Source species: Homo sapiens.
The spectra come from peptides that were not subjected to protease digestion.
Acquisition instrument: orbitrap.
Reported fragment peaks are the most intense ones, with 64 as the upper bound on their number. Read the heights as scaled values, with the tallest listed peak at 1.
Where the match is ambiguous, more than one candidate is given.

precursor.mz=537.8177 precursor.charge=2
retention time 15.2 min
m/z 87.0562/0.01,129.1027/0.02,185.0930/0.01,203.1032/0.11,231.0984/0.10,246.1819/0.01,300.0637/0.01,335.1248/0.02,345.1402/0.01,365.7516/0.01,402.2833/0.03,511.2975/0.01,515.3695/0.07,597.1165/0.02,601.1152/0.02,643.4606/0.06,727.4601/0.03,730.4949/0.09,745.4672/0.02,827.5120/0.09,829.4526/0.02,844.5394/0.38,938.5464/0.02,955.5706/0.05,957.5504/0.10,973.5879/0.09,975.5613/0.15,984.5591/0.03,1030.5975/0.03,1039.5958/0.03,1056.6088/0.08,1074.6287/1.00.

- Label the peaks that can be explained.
  246.1819 y2; 402.2833 y3; 515.3695 y4; 643.4606 y5; 730.4949 y6; 365.7516 y6(2+); 844.5394 y7; 973.5879 y8; 231.0984 b2; 345.1402 b3; 829.4526 b7; 957.5504 b8; 827.5120 y7-NH3; 955.5706 y8-H2O; 203.1032 a2; 1074.6287 prec; 87.0562 immonium N

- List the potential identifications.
  TENSKLRKV
Confidence: 0.99
Runners-up: nothing close

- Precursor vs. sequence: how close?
  The m/z calculates to 537.8169, so the error is +1.4 ppm.